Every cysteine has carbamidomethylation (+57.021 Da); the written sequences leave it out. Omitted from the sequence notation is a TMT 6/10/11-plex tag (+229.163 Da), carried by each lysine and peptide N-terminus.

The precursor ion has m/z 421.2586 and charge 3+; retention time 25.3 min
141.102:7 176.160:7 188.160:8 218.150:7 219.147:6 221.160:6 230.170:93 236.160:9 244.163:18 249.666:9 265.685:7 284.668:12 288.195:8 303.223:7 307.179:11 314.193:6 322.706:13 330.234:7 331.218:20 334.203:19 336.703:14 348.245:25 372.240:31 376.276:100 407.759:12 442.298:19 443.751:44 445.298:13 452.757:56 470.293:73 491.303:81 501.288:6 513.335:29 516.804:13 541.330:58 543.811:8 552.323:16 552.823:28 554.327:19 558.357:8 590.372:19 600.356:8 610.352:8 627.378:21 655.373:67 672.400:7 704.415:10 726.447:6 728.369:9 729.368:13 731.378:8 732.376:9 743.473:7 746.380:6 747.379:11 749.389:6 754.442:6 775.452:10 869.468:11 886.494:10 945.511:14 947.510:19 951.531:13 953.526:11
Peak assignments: {"y1": 376.276, "y2": 491.303, "y3": 590.372, "y4": 704.415, "y5": 775.452, "b1": 331.218, "b2++": 244.163, "b3": 558.357, "b4": 672.400, "b4++": 336.703, "b6": 886.494, "b6++": 443.751, "b2-NH3": 470.293, "b3-NH3": 541.330, "b4-NH3": 655.373, "b5-NH3": 754.442, "b6-NH3": 869.468, "a1": 303.223, "intact tag": 230.170}
Call: TRANVDK
Confidence: 99%
Other candidates: none
Modified residues: only the fixed ones
Theoretical neutral mass: 1260.7556 Da
Precursor mass error: -1.3 ppm
Intensity explained: 53%
Bond coverage: 6 of 6
Measured neutral mass: 1260.754 Da
Order not shown by the fragments: none

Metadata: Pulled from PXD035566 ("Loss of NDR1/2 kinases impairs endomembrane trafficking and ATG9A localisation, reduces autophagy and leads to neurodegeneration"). organism=Mus musculus. Sample conditions: strain: C57BL/6J background; material: hippocampus; time: postnatal day 20; extract: total proteome (phospho-enrichment flow-through), high-pH reversed-phase fraction; tmt mix: 5 control and 5 Ndr1/2 double knockout hippocampi; fraction: high-pH fraction 4. Protein cleavage by trypsin. The spectra come from Orbitrap Eclipse, and fragmentation was by HCD.